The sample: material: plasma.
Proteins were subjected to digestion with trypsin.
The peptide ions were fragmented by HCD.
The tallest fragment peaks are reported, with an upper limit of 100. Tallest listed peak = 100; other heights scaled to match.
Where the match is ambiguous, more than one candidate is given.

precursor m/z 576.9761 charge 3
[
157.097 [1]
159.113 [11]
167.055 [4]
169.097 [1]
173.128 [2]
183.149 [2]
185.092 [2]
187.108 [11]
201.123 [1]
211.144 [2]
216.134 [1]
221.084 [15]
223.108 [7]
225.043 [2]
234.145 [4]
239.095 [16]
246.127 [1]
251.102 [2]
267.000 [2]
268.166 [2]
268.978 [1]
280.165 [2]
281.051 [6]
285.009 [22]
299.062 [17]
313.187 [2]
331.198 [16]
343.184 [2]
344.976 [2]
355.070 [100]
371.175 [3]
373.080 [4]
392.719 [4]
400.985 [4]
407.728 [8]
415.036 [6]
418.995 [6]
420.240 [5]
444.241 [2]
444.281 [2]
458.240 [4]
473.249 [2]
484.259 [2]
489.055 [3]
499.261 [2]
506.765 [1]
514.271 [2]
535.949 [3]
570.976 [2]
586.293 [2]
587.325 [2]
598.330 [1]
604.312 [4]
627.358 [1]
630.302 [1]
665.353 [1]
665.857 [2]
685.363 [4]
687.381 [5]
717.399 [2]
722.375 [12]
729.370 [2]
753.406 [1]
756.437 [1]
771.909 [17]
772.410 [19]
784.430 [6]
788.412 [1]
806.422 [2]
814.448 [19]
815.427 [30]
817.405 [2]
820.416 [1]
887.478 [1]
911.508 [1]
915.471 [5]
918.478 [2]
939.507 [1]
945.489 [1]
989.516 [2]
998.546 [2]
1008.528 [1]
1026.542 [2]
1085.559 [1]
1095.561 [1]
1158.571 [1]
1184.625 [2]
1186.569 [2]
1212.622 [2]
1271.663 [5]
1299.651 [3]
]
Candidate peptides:
1. VSVNERVMPIC[Carbamidomethyl]LPSK (confidence 99%)
Mods: carbamidomethylation on C11
Chemical formula: C74H129N21O22S2
Mass error: +0.1 ppm
Intensity explained: 42%
Backbone bonds with an ion: 12 of 14
Peak labels:
m/z 157.097: y3-H2O++
m/z 159.113: a2
m/z 169.097: b2-H2O
m/z 187.108: b2
m/z 216.134: y2-H2O
m/z 234.145: y2
m/z 268.166: b3-H2O
m/z 313.187: y3-H2O
m/z 331.198: y3
m/z 343.184: b6++
m/z 371.175: internal PIC[Carbamidomethyl]
m/z 392.719: b7++
m/z 407.728: y7++
m/z 444.281: y4
m/z 458.240: b8++
m/z 473.249: y8++
m/z 484.259: internal PIC[Carbamidomethyl]L
m/z 499.261: internal VNER
m/z 506.765: b9++
m/z 514.271: y9-NH3++
m/z 570.976: precursor-H2O+++
m/z 604.312: y5
m/z 665.353: y11++
m/z 665.857: y11++ isotope
m/z 685.363: b6
m/z 717.399: y6
m/z 722.375: y12++
m/z 756.437: a7
m/z 771.909: y13++
m/z 772.410: y13++ isotope
m/z 784.430: b7
m/z 806.422: y14-H2O++
m/z 814.448: y7
m/z 815.427: y14++
m/z 887.478: a8
m/z 915.471: b8
m/z 945.489: y8
m/z 1026.542: y9-H2O